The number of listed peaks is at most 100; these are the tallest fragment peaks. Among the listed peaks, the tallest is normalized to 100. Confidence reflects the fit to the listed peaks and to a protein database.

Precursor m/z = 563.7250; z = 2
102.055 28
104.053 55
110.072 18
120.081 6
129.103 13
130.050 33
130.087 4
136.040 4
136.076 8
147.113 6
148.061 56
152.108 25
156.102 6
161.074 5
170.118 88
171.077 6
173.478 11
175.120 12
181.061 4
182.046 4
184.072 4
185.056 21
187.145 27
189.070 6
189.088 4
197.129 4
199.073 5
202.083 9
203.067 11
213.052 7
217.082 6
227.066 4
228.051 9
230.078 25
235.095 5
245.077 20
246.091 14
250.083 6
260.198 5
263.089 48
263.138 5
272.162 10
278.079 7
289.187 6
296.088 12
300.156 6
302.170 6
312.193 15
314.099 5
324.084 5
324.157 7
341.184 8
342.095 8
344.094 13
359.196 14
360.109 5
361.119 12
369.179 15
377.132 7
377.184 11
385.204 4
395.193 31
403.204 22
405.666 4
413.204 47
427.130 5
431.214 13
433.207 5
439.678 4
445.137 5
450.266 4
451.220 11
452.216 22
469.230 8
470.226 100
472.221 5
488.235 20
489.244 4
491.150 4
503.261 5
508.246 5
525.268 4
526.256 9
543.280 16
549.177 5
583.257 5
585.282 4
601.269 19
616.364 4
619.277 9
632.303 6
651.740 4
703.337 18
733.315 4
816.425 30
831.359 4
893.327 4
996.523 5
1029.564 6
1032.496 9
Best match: ESK[+86.0368]GMMNDE [0.90]
Molecular formula: C43H71N11O20S2
Calculated mass: 1125.4318 Da
Bond coverage: 7 of 8
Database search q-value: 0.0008
Residues the ladder does not order: E1-S2
Assigned peaks: 148.061 y1 | 263.089 y2 | 377.132 y3 | 217.082 b2 | 431.214 b3 | 488.235 b4 | 619.277 b5 | 130.050 y1-H2O | 245.077 y2-H2O | 491.150 y4-NH3 | 199.073 b2-H2O | 413.204 b3-H2O | 470.226 b4-H2O | 601.269 b5-H2O | 102.055 a1 | 189.088 a2 | 341.184 int. SK[+86.0368]G-H2O | 359.196 int. SK[+86.0368]G | 361.119 int. MND | 403.204 int. K[+86.0368]GM | 104.053 imm. M

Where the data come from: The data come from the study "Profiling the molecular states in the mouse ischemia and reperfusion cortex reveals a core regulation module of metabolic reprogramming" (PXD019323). Source species: Mus musculus. The enzyme used for digestion was trypsin. Fragmentation: HCD; instrument: Q Exactive Plus.